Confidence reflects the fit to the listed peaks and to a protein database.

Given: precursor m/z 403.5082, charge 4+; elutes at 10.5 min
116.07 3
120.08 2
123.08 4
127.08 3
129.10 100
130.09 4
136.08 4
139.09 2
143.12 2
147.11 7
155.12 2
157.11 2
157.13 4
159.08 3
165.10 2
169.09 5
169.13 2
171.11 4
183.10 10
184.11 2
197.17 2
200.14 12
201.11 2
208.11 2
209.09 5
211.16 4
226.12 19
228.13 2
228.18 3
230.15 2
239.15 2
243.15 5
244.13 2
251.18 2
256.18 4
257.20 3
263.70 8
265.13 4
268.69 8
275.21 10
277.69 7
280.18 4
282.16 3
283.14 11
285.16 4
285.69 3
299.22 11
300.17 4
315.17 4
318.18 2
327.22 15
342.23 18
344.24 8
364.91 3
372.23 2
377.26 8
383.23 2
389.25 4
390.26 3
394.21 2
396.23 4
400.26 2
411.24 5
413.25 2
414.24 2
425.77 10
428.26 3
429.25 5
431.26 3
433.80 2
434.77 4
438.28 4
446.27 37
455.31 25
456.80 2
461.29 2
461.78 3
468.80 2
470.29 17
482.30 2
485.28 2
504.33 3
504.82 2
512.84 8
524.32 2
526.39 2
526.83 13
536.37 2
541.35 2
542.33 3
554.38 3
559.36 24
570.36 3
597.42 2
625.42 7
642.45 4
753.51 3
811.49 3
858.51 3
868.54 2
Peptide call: RVAKVAKDAILGNKK (very strong)
Chemical formula: C71H131N23O19 | Calculated monoisotopic mass: 1609.9992 Da | Bond coverage: 13 of 14 | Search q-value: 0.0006 | From protein: Viral histone-like protein (hupB, A0A0K2GIF8) | Residues: 82-96 | Organism: Nitrospira moscoviensis | Precursor neutral mass: 1610.004 Da
Fragment matches:
y1-H2O	129.10
y4	446.27
b4	455.31
y5	559.36
b9²⁺	470.29
b3	327.22
b10²⁺	526.83
internal-AK	200.14
a3	299.22
b8-H2O²⁺	425.77
y2	275.21
b5-H2O²⁺	268.69
b7²⁺	377.26
b5²⁺	277.69
b6	625.42
y1	147.11
internal-NK	243.15
y4-NH3	429.25
b2	256.18
y1-NH3	130.09
y3	389.25
b8²⁺	434.77
internal-GNK	300.17
internal-VA	171.11
y5²⁺	280.18
internal-AKD	315.17
internal-LGN	285.16
b4-NH3	438.28
a2	228.18
b7	753.51
y2-H2O	257.20
y5-NH3	542.33
b5	554.38
y8	858.51
a6	597.42
y3-NH3	372.23
b2-NH3²⁺	120.08
internal-VA-CO	143.12
internal-LGNK	413.25
internal-KD	244.13
b8	868.54
b9-H2O²⁺	461.29
b2-NH3	239.15
b5-H2O	536.37
internal-VAKD	414.24

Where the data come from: This one is from Nitrospira moscoviensis. Deep discovery proteomics of the nitrite-oxidizing bacterium Nitrospira moscoviensis grown on nitrite in a membrane bioreactor, to confirm expression of a genome-scale metabolic model. A soluble/whole-cell protein digest was split into 8 high pH reversed-phase fractions, and a membrane protein fraction was digested with five protease schemes; each was injected in duplicate. Proteins were digested with chymotrypsin. MS/MS acquired on Q Exactive.